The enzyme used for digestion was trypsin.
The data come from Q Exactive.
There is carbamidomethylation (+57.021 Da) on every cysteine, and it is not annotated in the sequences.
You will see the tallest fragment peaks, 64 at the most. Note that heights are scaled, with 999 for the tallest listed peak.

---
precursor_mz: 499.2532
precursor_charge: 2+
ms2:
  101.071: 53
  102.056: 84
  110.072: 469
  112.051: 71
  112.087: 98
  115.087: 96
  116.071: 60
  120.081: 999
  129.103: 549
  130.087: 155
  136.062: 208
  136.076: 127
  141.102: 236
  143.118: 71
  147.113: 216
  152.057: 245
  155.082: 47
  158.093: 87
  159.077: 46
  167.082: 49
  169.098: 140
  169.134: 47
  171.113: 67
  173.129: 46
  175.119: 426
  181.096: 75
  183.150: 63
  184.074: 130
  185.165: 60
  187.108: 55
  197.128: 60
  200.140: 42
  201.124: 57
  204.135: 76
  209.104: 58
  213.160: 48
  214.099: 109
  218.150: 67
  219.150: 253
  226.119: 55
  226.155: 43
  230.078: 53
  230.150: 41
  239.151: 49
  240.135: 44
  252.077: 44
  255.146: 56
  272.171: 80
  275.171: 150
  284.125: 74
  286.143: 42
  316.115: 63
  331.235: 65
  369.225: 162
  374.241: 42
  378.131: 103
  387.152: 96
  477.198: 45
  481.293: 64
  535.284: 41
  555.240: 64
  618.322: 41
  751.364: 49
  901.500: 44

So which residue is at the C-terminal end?
Lysine, i.e. K.

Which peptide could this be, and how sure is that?
FVDDFVAGK
How sure: firm
Could also be: -

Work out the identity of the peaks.
Imm-F at 120.081; y_1-H2O at 129.103; y_1-NH3 at 130.087; y_1 at 147.113; y_2-NH3 at 187.108; y_2 at 204.135; a_2 at 219.150; y_3 at 275.171; y_4 at 374.241; internal DDF at 378.131; b_4 at 477.198; y_6-H2O at 618.322; y_7 at 751.364

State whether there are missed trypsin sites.
No missed cleavages.

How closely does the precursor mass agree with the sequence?
The calculated m/z comes out at 499.2531, for an error of +0.2 ppm.

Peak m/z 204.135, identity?
For m/z 204.135, the assignment is y_2: the last 2 residues (GK), charge 1+.

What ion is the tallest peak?
m/z: 120.081 | Ion: Imm-F | Description: the immonium ion of phenylalanine